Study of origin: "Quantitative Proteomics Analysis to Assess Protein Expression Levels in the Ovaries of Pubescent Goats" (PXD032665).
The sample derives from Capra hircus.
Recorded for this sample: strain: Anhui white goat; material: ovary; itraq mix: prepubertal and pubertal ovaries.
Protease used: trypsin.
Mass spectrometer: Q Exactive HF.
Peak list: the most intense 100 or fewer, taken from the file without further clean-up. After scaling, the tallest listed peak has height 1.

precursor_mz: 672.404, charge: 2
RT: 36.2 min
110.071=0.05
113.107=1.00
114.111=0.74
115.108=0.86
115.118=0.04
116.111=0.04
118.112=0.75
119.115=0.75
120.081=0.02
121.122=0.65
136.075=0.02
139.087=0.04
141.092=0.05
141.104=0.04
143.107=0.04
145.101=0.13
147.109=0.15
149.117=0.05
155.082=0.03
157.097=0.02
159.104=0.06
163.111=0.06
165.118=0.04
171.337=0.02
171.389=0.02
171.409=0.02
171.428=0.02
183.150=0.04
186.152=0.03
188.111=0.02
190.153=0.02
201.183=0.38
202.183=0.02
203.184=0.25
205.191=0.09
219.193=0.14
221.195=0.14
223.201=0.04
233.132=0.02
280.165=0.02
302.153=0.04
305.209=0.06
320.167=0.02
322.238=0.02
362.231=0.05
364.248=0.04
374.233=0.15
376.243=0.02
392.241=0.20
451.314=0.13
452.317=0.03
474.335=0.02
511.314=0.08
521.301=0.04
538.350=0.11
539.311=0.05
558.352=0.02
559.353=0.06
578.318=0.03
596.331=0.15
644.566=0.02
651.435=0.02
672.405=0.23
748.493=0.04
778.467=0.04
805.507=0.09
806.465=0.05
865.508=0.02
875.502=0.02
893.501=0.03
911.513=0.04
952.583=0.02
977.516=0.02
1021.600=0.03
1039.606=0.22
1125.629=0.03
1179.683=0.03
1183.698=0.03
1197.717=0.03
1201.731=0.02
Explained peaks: [(451.314, "y1+"), (538.350, "y2+"), (651.435, "y3+"), (748.493, "y4+"), (805.507, "y5+"), (952.583, "y6+"), (392.241, "b1+"), (539.311, "b2+"), (596.331, "b3+"), (806.465, "b5+"), (893.501, "b6+"), (521.301, "b2-H2O+"), (578.318, "b3-H2O+"), (875.502, "b6-H2O+"), (364.248, "a1+"), (511.314, "a2+"), (865.508, "a6+"), (672.405, "p++"), (305.209, "tag ion"), (113.107, "tag reporter"), (114.111, "tag reporter"), (115.108, "tag reporter"), (115.118, "tag reporter"), (116.111, "tag reporter"), (118.112, "tag reporter"), (119.115, "tag reporter"), (121.122, "tag reporter"), (452.317, "y1+ M+1")]
Rank 1: (itraq8)-SFGPLSK(itraq8)
P(correct): 99%
Elemental formula: C48[13C]14H102N14[15N]2O16; Explained intensity: 67%; Bond coverage: 6 of 6; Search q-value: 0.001; Observed mass: 1342.793 Da